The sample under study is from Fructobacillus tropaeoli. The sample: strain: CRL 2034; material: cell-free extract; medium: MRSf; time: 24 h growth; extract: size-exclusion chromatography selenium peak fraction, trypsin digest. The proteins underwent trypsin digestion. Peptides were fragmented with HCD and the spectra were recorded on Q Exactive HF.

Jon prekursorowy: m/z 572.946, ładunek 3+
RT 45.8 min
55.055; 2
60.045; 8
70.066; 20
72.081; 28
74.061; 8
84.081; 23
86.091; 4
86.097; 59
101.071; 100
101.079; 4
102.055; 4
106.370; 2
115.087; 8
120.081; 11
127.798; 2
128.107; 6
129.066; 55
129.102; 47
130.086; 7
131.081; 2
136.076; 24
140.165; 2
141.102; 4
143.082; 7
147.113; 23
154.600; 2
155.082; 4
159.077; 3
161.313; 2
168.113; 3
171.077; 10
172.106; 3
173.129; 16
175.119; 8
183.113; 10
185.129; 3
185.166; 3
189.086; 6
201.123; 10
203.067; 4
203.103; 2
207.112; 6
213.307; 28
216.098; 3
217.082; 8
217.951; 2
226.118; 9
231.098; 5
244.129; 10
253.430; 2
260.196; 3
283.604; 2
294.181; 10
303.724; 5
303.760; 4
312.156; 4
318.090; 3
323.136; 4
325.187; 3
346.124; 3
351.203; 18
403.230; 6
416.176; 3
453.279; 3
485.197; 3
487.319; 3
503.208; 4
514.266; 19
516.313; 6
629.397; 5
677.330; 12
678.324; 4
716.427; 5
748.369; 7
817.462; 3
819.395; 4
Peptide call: GASDDKGPGLAAYYGFK
Match probability: 0.99
Could also be: none
Modifications: none; Formula: C78H113N19O25; Theoretical neutral mass: 1715.8155 Da; Intensity explained: 66%; Bond coverage: 9 of 16; Measured neutral mass: 1715.816 Da
Explained peaks: y1+ +K = 147.113, y1++ = 74.061, y2+ +F = 294.181, y3+ +G = 351.203, y4+ +Y = 514.266, y5+ +Y = 677.330, y6+ +A = 748.369, y7+ +A = 819.395, b2+ +GA = 129.066, b3+ +S = 216.098, y1-H2O+ = 129.102, y1-NH3+ = 130.086, a2+ = 101.071, int AA-CO = 115.087, int AS-CO = 131.081, int AA = 143.082, int GP = 155.082, int AS = 159.077, int LA = 185.129, int SD = 203.067, int DK = 244.129, int GPGL = 325.187, int DDKG = 416.176, immonium S = 60.045, immonium P = 70.066, immonium K-NH3 = 84.081, immonium L/I = 86.097, immonium F = 120.081, immonium Y = 136.076
Looks chimeric with: VTETSLLLDR (2+, m/z 573.82): y1+ = 175.119, b2+ = 201.123, y3+ = 403.230, y4+ = 516.313, y5+ = 629.397, y6+ = 716.427